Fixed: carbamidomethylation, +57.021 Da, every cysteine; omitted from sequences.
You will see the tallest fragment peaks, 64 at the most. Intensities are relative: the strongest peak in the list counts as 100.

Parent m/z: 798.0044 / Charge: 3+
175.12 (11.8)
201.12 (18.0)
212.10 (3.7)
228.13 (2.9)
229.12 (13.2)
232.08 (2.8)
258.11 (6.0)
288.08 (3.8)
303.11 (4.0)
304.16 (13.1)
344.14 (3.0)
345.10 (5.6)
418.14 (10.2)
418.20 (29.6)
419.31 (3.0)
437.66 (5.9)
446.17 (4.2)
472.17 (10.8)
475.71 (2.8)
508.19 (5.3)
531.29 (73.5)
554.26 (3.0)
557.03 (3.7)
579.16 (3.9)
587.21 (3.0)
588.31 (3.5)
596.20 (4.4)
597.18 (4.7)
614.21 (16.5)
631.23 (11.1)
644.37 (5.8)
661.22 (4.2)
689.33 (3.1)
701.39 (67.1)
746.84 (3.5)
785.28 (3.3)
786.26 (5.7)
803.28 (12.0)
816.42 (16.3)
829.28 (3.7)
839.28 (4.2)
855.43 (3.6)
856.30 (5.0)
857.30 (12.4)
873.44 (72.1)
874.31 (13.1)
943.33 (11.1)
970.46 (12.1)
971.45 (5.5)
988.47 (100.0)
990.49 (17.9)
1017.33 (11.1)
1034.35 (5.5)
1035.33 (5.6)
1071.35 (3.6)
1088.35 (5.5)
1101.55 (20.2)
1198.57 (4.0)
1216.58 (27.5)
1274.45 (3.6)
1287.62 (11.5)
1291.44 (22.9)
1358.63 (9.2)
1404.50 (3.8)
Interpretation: TDNNGEGDACAADIDGDGILNER (confidence 99%)
Mods: only the fixed ones
Molecular formula: C92H146N30O43S
Monoisotopic mass: 2390.9881 Da
Mass error: +1.4 ppm
Observed mass: 2390.991 Da
Order not fixed by the main ion series: T1-E6, G7-D8
Labelled peaks: y1 175.12; internal DI-28 201.12; internal LN 228.13; internal DI 229.12; internal AC 232.08; internal AAD 258.11; internal DGD 288.08; internal ACA 303.11; y2 304.16; internal DGDG 345.10; internal DACA 418.14; y3 418.20; y4 531.29; b6-17 614.21; b6 631.23; y5 644.37; y6 701.39; b8-18 785.28; b8-17 786.26; b8 803.28; y7 816.42; y8-18 855.43; b9-18 856.30; b9-17 857.30; y8 873.44; b9 874.31; y9-18 970.46; y9-17 971.45; y9 988.47; b10 1034.35; b11-17 1088.35; y10 1101.55; y11-18 1198.57; y11 1216.58; y12 1287.62; b13 1291.44

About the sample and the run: This one is from Homo sapiens. Recorded for this sample: strain: OVCAR433; material: exosomes from cell culture; health: epithelial ovarian cancer; method: Q Exactive LC-MS/MS. Fragmentation technique: HCD.